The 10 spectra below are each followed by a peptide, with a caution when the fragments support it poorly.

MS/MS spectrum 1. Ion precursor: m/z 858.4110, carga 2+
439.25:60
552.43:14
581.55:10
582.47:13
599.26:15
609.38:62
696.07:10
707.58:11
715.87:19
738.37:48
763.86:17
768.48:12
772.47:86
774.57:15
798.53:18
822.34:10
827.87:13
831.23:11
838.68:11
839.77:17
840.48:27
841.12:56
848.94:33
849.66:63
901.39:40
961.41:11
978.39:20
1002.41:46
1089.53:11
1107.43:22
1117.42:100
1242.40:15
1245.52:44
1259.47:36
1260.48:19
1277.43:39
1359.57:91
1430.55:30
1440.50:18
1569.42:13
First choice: unidentified

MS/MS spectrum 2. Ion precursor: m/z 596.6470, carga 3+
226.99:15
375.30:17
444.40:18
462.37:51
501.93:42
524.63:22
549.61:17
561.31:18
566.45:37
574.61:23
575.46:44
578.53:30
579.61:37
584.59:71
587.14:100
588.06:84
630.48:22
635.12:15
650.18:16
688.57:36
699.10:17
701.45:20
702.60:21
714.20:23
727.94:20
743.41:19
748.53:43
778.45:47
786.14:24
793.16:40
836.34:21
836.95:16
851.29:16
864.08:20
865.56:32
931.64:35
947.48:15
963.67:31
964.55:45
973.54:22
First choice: unidentified

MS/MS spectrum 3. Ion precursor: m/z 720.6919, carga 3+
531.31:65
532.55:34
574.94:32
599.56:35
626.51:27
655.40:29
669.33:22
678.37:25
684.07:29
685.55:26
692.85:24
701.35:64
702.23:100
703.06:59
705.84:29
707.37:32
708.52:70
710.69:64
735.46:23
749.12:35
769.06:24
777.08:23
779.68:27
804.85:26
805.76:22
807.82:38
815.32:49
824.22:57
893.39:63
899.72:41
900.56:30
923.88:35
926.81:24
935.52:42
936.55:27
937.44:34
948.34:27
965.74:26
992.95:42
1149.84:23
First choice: unassigned

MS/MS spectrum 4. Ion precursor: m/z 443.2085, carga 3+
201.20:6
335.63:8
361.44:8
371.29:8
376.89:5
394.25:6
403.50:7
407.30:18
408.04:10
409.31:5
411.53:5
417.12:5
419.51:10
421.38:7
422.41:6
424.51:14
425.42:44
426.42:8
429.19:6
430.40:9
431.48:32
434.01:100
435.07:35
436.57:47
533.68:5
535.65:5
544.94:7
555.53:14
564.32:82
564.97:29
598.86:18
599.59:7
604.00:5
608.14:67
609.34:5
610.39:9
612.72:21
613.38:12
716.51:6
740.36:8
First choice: unassigned

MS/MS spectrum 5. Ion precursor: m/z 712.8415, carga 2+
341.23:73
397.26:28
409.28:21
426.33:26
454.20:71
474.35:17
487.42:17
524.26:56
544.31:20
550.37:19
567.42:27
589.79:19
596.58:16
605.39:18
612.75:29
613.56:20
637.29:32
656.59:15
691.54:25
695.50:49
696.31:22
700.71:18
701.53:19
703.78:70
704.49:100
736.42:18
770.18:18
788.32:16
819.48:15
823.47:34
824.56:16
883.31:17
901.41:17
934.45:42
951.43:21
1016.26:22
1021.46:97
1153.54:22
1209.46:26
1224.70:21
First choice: none found

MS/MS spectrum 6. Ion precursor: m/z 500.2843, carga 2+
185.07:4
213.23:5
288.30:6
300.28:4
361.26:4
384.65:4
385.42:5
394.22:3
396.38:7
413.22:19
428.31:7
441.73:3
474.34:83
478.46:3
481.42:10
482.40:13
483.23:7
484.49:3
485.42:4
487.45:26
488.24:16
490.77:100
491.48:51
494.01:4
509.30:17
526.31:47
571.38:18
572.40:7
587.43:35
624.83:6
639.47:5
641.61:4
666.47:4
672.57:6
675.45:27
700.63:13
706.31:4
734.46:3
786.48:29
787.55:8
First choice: no reliable match

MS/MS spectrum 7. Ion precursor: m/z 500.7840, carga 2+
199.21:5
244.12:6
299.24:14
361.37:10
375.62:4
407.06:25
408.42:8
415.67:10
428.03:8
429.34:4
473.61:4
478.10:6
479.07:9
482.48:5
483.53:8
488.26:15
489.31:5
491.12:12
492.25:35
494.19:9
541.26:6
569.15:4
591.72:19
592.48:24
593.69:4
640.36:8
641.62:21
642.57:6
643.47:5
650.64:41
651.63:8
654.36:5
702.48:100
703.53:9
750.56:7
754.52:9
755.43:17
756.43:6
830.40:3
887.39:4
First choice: LGQLDLWR
Match probability: 0.35
Fragment assignments: {"299.24": "b3", "361.37": "y2", "415.67": "y6^2", "492.25": "prec-H2O^2", "640.36": "b6", "702.48": "y5", "703.53": "y5 M+1", "830.40": "y6", "887.39": "y7"}

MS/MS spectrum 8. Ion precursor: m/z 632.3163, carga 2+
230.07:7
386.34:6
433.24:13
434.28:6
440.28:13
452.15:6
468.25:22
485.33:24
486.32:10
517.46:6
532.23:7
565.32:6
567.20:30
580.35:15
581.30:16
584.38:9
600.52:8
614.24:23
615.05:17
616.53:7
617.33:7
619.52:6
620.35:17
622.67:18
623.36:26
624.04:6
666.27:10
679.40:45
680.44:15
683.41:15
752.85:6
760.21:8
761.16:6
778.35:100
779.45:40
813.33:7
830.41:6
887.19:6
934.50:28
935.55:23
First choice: not identified

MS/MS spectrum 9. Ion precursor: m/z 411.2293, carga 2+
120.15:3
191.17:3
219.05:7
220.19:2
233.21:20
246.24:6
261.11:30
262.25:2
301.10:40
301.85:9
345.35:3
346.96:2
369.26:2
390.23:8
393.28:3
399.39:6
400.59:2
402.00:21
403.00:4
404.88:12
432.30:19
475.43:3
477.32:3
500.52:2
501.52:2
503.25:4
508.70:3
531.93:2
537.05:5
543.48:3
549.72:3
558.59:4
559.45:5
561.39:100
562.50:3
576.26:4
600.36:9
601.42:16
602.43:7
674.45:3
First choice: FLESVAR
Match probability: 0.85
PTMs: none
Bond coverage: 5 of 6
Fragment assignments: {"233.21": "a2", "246.24": "y2", "261.11": "b2", "345.35": "y3", "390.23": "b3", "402.00": "prec-H2O^2", "432.30": "y4", "477.32": "b4", "561.39": "y5", "562.50": "y5 M+1", "576.26": "b5", "674.45": "y6"}

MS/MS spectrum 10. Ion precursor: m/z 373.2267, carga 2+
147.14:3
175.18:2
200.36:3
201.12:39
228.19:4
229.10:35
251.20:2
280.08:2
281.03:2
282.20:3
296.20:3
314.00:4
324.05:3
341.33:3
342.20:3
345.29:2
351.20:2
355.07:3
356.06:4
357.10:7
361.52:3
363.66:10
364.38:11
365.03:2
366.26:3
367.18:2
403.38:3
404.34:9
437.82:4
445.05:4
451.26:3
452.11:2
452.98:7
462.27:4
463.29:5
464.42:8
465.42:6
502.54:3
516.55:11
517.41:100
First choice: unassigned

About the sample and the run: Species in the dataset: Bathymodiolus thermophilus and Bathymodiolus azoricus. enzyme=trypsin. Expect fragment mass errors of up to 0.5 m/z.